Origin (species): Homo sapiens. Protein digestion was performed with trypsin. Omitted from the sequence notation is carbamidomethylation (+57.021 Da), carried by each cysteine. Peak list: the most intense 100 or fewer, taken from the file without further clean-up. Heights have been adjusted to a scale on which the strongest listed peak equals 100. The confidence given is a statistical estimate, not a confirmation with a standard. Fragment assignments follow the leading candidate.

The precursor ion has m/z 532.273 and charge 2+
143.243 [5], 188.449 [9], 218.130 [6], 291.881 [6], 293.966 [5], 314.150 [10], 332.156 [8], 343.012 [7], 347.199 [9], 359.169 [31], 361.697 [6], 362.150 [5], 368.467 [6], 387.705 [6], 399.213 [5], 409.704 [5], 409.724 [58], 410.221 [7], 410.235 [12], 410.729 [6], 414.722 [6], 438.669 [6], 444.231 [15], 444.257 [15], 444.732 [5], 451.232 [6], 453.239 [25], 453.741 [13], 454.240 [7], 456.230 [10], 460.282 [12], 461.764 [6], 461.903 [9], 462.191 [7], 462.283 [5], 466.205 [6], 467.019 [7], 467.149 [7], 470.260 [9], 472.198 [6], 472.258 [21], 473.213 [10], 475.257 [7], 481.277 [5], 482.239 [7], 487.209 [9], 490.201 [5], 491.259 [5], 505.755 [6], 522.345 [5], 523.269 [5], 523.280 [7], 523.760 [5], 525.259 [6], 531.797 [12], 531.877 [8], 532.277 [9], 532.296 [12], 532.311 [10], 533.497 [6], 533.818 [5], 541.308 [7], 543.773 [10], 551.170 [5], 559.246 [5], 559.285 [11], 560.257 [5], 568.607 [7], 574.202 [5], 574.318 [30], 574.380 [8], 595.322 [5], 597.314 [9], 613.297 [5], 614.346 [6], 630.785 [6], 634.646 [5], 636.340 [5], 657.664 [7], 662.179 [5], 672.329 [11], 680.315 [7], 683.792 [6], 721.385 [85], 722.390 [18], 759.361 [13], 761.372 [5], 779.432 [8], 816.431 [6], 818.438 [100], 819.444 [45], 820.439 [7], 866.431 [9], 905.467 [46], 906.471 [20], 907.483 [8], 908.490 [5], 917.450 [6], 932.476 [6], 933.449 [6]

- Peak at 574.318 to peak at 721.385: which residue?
  The residue matching the gap of 147.067 is phenylalanine (F), residue mass 147.068.

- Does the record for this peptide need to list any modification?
  No, there is none to report.

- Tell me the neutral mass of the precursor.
  1062.531 Da, i.e. (m/z − 1.00728) × 2.

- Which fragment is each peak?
  y4 at 460.282 | y5 at 574.318 | y6 at 721.385 | y7 at 818.438 | y7^2+ at 409.724 | y8 at 905.467 | y8^2+ at 453.239 | y8-H2O^2+ at 444.231 | prec-H2O^2+ at 523.269 | prec-NH3^2+ at 523.760 | int PFN at 359.169 | int PFNL at 472.258 | int PFNLAE at 672.329 | y8-H2O^2+ isotope at 444.732 | y8^2+ isotope at 453.741 | y8^2+ 2nd isotope at 454.240 | y6 isotope at 722.390 | y7 isotope at 819.444 | y8 isotope at 906.471

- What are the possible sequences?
  1. SASPFNLAEK, secure